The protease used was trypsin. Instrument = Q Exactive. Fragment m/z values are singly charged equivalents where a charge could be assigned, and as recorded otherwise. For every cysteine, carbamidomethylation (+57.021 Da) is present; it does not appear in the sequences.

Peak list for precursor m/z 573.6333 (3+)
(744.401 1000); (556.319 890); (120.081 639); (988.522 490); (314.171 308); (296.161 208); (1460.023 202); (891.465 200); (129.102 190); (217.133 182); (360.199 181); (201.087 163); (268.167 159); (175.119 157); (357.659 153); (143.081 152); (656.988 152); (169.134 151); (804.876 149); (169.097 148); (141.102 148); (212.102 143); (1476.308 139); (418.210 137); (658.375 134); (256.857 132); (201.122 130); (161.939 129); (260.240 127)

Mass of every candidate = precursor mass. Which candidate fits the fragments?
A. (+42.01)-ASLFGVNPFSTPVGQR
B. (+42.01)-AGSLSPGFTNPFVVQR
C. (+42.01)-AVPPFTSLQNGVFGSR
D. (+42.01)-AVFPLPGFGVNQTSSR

Candidate A: (+42.01)-ASLFGVNPFSTPVGQR.

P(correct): 0.99
Assignments: imm. F = 120.08, y1+ = 175.12, b2+ = 201.09, internal SL = 201.12, internal NP = 212.10, b3-H2O+ = 296.16, b3+ = 314.17, y3+ = 360.20, internal FGVN = 418.21, y5+ = 556.32, y7+ = 744.40, y8+ = 891.47, y9+ = 988.52